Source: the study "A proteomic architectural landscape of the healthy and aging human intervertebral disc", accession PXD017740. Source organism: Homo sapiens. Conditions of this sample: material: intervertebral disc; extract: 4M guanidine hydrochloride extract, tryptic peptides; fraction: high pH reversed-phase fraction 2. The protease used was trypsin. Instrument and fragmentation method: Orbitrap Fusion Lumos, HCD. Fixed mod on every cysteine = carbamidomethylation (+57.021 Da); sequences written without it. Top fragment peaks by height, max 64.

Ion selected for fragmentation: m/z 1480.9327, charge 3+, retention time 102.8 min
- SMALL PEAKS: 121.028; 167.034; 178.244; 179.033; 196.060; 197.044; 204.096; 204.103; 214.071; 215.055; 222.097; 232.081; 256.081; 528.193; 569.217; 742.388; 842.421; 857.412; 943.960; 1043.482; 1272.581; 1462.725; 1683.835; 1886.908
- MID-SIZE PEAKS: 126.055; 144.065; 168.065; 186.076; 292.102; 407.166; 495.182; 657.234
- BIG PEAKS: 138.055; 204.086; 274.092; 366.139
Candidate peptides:
* LANLTQGEDQYYLR, glycosylated (about 2757 Da of glycan, composition uncertain), probability 90%
Neutral mass: 4439.776 Da
Fragment ions: y5 = 742.39, y6 = 857.41, y8 = 1043.48, y10 = 1272.58, HexNAc fragment oxonium = 138.06, HexNAc fragment oxonium = 144.07, HexNAc-2H2O oxonium = 168.07, HexNAc-H2O oxonium = 186.08, HexNAc oxonium = 204.09, NeuAc-H2O oxonium = 274.09, NeuAc oxonium = 292.10, HexHexNAc oxonium = 366.14, Hex2HexNAc oxonium = 528.19, HexHexNAcNeuAc oxonium = 657.23, Y0^2 = 842.42, Y1^2 = 943.96, Y0 = 1683.84, Y1 = 1886.91